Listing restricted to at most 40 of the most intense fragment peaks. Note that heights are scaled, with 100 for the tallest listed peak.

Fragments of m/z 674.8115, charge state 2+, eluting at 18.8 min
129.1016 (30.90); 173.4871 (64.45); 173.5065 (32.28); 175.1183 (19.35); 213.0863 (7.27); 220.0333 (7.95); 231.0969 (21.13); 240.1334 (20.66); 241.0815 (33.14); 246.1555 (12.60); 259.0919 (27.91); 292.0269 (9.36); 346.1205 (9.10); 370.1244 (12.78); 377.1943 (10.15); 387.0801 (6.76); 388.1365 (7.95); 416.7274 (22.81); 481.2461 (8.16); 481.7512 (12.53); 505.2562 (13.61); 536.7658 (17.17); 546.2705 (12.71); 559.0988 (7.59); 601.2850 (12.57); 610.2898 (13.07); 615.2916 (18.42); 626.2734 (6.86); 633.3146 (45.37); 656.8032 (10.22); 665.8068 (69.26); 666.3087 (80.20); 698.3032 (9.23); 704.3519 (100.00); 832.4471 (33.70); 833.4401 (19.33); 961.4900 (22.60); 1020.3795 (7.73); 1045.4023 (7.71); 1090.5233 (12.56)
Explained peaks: 175.12 is y1+; 246.16 is y2+; 377.19 is y3+; 505.26 is y4+; 633.31 is y5+; 704.35 is y6+; 832.45 is y7+; 416.73 is y7++; 961.49 is y8+; 481.25 is y8++; 1090.52 is y9+; 610.29 is y10++; 259.09 is b2+; 388.14 is b3+; 536.77 is y9-H2O++; 601.29 is y10-H2O++; 241.08 is b2-H2O+; 370.12 is b3-H2O+; 698.30 is b6-H2O+; 231.10 is a2+; 665.81 is prec-H2O++; 666.31 is prec-H2O++ iso1
Top candidate: EEEEKAQQMAR
Confidence: 99%
Mods: none | Calculated mass: 1347.6089 Da | Precursor mass error: -0.3 ppm | Intensity explained: 67% | Bond coverage: 10 of 10 | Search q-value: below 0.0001 | Protein: Hematopoietic lineage cell-specific protein (Hcls1, P49710) | Taxon: Mus musculus | Order not shown by the fragments: none

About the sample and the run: Sampled organism(s): Mus musculus. Peptides were generated by digestion with trypsin. The fragmentation method was HCD, and the measurements were made on Orbitrap Fusion Lumos.